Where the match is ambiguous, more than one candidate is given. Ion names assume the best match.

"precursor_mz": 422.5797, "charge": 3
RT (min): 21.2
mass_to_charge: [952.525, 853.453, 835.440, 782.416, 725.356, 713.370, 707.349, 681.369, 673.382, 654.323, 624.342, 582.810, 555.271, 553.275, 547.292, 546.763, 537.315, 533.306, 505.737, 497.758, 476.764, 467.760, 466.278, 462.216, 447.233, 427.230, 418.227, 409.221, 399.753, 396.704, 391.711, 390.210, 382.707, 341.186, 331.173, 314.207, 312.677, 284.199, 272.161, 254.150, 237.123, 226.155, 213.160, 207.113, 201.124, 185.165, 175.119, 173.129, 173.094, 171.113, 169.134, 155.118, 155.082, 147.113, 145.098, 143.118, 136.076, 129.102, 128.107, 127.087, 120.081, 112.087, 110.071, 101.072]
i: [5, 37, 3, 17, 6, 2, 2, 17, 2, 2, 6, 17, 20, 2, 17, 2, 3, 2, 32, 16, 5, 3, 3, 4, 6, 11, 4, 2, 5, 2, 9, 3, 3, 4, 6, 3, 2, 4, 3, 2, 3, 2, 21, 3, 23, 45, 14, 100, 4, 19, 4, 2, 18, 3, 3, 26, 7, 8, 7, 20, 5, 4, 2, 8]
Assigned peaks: y1+ 147.113, y3+ 466.278, y4+ 537.315, y5+ 624.342, y5++ 312.677, y6+ 681.369, y6++ 341.186, y7+ 782.416, y7++ 391.711, y8+ 853.453, y8++ 427.230, y9+ 952.525, y9++ 476.764, y10++ 533.306, b2+ 201.124, b3+ 314.207, y1-H2O+ 129.102, y7-H2O++ 382.707, y8-H2O+ 835.440, y8-H2O++ 418.227, y9-H2O++ 467.760, a2+ 173.129, int VA-CO 143.118, int AT-CO 145.098, int AT-H2O 155.082, int VA 171.113, int AT 173.094, int VI-CO 185.165, int VI 213.160, int VAT-H2O 254.150, int VAT 272.161, int IVA 284.199, immonium R-NH3 112.087, immonium Y 136.076
Top candidate: TVIVATGSAYRK (confidence 99%)
Elemental formula: C56H96N16O17 | Precursor error: +2.6 ppm | Share of listed intensity explained: 66% | Bonds covered: 9 of 11 | Source protein: Thioredoxin reductase (trxB, Q0RAP6) | Protein positions: 104-115 | Observed mass: 1264.717 Da | Order not shown by the fragments: T1-V2, Y10-R11

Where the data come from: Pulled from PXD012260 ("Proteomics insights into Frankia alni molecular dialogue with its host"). Source species: Frankia alni ACN14a. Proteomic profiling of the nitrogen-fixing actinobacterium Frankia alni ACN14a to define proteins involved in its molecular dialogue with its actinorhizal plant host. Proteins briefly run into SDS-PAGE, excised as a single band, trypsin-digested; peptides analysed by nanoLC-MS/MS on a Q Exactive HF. Conditions of this sample: strain: ACN14a. Digested with trypsin.